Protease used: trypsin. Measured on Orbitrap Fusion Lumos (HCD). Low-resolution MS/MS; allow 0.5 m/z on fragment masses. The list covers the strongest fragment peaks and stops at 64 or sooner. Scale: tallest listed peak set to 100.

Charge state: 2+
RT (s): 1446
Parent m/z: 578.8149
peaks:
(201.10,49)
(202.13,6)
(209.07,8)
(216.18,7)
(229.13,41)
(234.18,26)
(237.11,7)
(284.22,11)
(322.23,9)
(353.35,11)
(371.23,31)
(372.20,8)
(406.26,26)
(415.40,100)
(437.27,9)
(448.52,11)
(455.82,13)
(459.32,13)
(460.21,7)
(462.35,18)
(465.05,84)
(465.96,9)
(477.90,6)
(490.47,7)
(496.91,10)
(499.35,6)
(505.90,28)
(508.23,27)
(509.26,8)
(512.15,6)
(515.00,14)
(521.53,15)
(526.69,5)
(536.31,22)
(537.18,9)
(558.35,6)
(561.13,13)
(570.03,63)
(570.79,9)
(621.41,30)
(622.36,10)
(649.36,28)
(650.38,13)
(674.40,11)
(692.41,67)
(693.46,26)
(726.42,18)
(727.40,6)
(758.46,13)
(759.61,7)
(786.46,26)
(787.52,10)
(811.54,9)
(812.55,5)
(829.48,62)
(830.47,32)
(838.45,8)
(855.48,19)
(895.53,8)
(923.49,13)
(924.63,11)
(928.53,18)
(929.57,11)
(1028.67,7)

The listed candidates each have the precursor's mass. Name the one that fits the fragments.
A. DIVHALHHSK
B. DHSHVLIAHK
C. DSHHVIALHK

The answer is DIVHALHHSK, option A.

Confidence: 99%
What each peak is: 234.18 (y2 +SK), 371.23 (y3 +H), 508.23 (y4 +H), 621.41 (y5 +L), 692.41 (y6 +A), 829.48 (y7 +H), 415.40 (y7++), 928.53 (y8 +V), 465.05 (y8++), 521.53 (y9++ +I), 229.13 (b2 +DI), 536.31 (b5 +VHA), 649.36 (b6 +L), 786.46 (b7 +H), 923.49 (b8 +H), 505.90 (b9++ +S), 216.18 (y2-H2O), 674.40 (y6-H2O), 201.10 (a2), 437.27 (a4), 758.46 (a7), 895.53 (a8), 570.03 (parent-H2O++), 372.20 (y3 isotope), 509.26 (y4 isotope), 537.18 (b5 isotope), 622.36 (y5 isotope), 650.38 (b6 isotope), 693.46 (y6 isotope), 787.52 (b7 isotope), 830.47 (y7 isotope), 929.57 (y8 isotope)